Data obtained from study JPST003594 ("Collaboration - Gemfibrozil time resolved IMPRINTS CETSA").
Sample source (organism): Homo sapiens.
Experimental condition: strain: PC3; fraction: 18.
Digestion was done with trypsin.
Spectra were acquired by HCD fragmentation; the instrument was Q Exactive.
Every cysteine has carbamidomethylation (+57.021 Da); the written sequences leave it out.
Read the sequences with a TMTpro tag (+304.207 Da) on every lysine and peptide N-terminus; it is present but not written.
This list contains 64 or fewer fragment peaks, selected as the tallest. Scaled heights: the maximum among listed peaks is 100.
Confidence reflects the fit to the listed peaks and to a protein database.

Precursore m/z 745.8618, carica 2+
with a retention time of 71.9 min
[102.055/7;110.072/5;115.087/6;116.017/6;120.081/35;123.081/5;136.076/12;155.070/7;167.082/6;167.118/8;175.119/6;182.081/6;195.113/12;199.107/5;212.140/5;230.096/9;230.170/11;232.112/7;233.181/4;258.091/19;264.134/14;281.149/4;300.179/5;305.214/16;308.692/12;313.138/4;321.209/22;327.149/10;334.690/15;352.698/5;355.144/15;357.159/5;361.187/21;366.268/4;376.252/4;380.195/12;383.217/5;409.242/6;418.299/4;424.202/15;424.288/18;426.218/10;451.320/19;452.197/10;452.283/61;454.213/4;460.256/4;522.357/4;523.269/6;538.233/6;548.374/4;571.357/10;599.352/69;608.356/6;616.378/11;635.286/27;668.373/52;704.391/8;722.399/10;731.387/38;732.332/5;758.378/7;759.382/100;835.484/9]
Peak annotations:
182.081 y1
281.149 y2
538.233 y4
635.286 y5
732.332 y6
452.283 b1
599.352 b2
759.382 b3
424.288 a1
571.357 a2
731.387 a3
167.118 int PP-28
195.113 int PP
230.096 int CP-28
258.091 int CP
355.144 int CPP
357.159 int PCV
452.197 int CPPP
454.213 int PPCV
120.081 immonium F
136.076 immonium Y
305.214 whole tag
Assignment: FFCPPPCVY - near certain, 99%
Modified residues: only the fixed ones
Precursor error: +2.1 ppm
Bond coverage: 7 of 8
Measured neutral mass: 1489.709 Da
Residues the ladder does not order: P6-C7